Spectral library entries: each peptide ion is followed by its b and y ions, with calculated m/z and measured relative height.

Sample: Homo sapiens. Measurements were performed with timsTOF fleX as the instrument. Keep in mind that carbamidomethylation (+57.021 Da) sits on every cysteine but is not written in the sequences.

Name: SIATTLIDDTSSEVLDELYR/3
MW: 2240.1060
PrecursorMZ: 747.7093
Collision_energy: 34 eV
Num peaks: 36
272.160 11 b3
338.182 16 y2
373.208 13 b4
404.714 17 y6 2+
451.266 28 y3
454.248 16 y7 2+
474.256 14 b5
562.285 14 y9 2+
580.309 32 y4
587.340 10 b6
605.801 10 y10 2+
656.325 16 y11 2+
695.336 100 y5
700.424 38 b7
713.838 20 y12 2+
771.352 23 y13 2+
808.420 89 y6
815.451 5 b8
827.894 14 y14 2+
884.436 21 y15 2+
907.488 36 y7
930.478 24 b9
934.960 2 y16 2+
985.484 15 y17 2+
1021.002 16 y18 2+
1031.526 13 b10
1036.531 26 y8
1118.558 7 b11
1123.563 11 y9
1205.590 4 b12
1210.595 24 y10
1311.643 9 y11
1334.632 8 b13
1433.701 11 b14
1541.697 10 y13
1654.781 10 y14

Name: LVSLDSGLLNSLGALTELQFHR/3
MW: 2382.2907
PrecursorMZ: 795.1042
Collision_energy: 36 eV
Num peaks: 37
213.160 20 b2
300.192 23 b3
312.178 16 y2
413.276 22 b4
415.219 19 y6 2+
459.246 23 y3
522.285 28 y8 2+
528.303 32 b5
557.804 20 y9 2+
586.315 32 y10 2+
587.305 25 y4
615.335 22 b6
642.857 19 y11 2+
672.356 18 b7
686.373 25 y12 2+
700.389 13 y5
743.394 23 y13 2+
785.440 19 b8
799.936 29 y14 2+
829.432 15 y6
856.478 12 y15 2+
884.989 24 y16 2+
898.524 21 b9
928.505 17 y17 2+
930.479 18 y7
986.018 50 y18 2+
1012.567 18 b10
1042.560 20 y19 2+
1043.563 28 y8
1086.076 100 y20 2+
1099.599 20 b11
1114.600 17 y9
1135.611 51 y21 2+
1171.622 7 y10
1284.706 19 y11
1340.742 7 b14
1485.781 17 y13

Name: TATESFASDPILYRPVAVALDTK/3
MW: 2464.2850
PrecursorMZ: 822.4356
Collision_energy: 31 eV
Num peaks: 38
248.160 14 y2
274.140 10 b3
274.158 1 y5 2+
403.182 45 b4
457.271 6 y9 2+
476.271 10 y4
490.214 34 b5
535.322 7 y10 2+
547.309 6 y5
616.854 14 y11 2+
637.283 42 b6
646.377 4 y6
673.396 7 y12 2+
708.320 44 b7
717.414 6 y7
729.938 5 y13 2+
776.886 6 b14 2+
778.464 42 y14 2+
795.352 11 b8
825.412 2 b15 2+
835.977 36 y15 2+
874.946 4 b16 2+
879.493 59 y16 2+
910.379 15 b9
913.535 11 y9
915.012 100 y17 2+
988.546 65 y18 2+
995.518 7 b19 2+
1032.062 92 y19 2+
1052.060 4 b20 2+
1096.583 21 y20 2+
1109.573 7 b21 2+
1120.516 5 b11
1147.107 27 y21 2+
1182.626 4 y22 2+
1233.600 5 b12
1396.663 3 b13
1555.921 2 y14

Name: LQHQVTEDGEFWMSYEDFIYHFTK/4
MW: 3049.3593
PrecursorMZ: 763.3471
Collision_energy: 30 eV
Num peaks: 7
379.209 25 b3
507.267 100 b4
606.336 55 b5
951.453 51 b8
1107.978 24 y17 2+
1223.023 43 y19 2+
1336.586 30 y21 2+

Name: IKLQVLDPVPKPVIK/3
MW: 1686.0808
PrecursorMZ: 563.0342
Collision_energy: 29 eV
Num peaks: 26
260.197 31 y2
341.237 48 y6 2+
355.270 4 b3
405.758 17 b7 2+
439.297 40 y8 2+
454.284 31 b8 2+
456.318 24 y4
483.329 10 b4
553.353 28 y10 2+
582.397 21 b5
584.413 38 y5
602.887 33 y11 2+
666.916 26 y12 2+
681.466 100 y6
695.481 10 b6
714.453 26 b13 2+
723.458 37 y13 2+
770.995 13 b14 2+
787.506 32 y14 2+
810.508 65 b7
877.587 27 y8
907.561 9 b8
992.614 17 y9
1006.630 12 b9
1105.698 4 y10
1231.777 4 b11

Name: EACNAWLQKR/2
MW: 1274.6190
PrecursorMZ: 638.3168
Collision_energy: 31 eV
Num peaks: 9
431.272 80 y3
544.357 49 y4
546.198 88 b5
730.436 39 y5
732.277 96 b6
801.473 100 y6
845.361 35 b7
915.516 69 y7
973.420 37 b8

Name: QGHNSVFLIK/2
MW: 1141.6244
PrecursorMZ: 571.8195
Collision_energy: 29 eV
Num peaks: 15
260.197 41 y2
323.146 14 b3
373.281 39 y3
437.189 8 b4
520.349 41 y4
524.221 25 b5
619.418 21 y5
623.290 14 b6
706.450 51 y6
770.358 62 b7
820.493 81 y7
883.442 100 b8
957.552 27 y8
996.526 34 b9
1014.573 6 y9